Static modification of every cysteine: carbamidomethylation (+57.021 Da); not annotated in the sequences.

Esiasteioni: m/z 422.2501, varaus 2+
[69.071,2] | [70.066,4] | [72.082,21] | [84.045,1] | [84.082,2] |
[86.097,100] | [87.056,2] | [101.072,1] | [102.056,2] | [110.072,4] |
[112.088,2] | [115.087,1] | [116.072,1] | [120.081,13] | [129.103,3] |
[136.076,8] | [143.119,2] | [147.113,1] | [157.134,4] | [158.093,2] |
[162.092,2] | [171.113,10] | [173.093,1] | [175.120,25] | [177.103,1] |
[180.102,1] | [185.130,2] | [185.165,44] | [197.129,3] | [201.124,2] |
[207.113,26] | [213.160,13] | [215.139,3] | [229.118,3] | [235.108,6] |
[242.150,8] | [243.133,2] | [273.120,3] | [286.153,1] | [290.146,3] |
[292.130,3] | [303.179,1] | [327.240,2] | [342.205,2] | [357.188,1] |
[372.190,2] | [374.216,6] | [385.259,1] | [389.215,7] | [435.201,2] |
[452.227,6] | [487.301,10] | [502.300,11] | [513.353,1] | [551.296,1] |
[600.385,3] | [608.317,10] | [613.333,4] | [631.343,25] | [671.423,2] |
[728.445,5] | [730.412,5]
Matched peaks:
175.120 → y1
290.146 → y2
389.215 → y3
502.300 → y4
631.343 → y5
730.412 → y6
213.160 → b2
342.205 → b3
158.093 → y1-17
273.120 → y2-17
372.190 → y3-17
613.333 → y5-18
185.165 → a2
201.124 → int VE-28
215.139 → int EI-28
229.118 → int VE
243.133 → int EI
72.082 → V immonium
84.045 → E-18 immonium
86.097 → L/I immonium
102.056 → E immonium
112.088 → R-17 immonium
Likeliest peptide: IVEIVDR (confidence 99%)
Monoisotopic mass: 842.4862 Da | Mass error: -0.6 ppm | Bonds covered: 6 of 6 | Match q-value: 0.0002 | Protein: Cytoskeleton-associated protein (FUG_LOCUS245004, A0A2H3FVA5) | Location: 232-238

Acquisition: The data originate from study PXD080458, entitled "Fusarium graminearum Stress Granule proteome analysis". Species: Fusarium graminearum. enzyme=trypsin. Tandem mass spectra were obtained on Q Exactive.